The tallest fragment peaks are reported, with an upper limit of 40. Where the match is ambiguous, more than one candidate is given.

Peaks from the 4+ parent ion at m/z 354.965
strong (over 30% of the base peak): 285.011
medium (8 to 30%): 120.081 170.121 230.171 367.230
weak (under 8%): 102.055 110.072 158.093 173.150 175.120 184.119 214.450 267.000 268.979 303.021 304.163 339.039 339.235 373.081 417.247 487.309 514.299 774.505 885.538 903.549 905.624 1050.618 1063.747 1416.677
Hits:
1) [+229.1629]-HFEK[+229.1629]LER (0.99)
PTMs: a TMT 6/10/11-plex tag on the N-terminus and a TMT 6/10/11-plex tag on K4; Calculated mass: 1415.8291 Da; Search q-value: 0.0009; Order not shown by the fragments: none
Ion assignments:
102.055: imm(E)
110.072: imm(H)
120.081: imm(F)
158.093: y1-NH3
175.120: y1
184.119: b1^2+
230.171: cleaved tag
304.163: y2
339.235: a1
367.230: b1
417.247: y3
514.299: b2
774.505: y4
885.538: y5-H2O
903.549: y5
1050.618: y6

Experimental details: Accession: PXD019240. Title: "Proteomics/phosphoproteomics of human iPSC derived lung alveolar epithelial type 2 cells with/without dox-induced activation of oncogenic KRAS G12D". Species of origin: Homo sapiens. Sample conditions: strain: iPSC line with NKX2-1 GFP and SFTPC tdTomato reporters; material: iPSC-derived alveolar epithelial type 2 cells; genotype: doxycycline-inducible KRAS G12D in AAVS1; extract: whole proteome; tmt mix: doxycycline vs vehicle. enzyme=trypsin. Instrument for these spectra: Q Exactive HF-X. Fragment m/z values are singly charged equivalents where a charge could be assigned, and as recorded otherwise.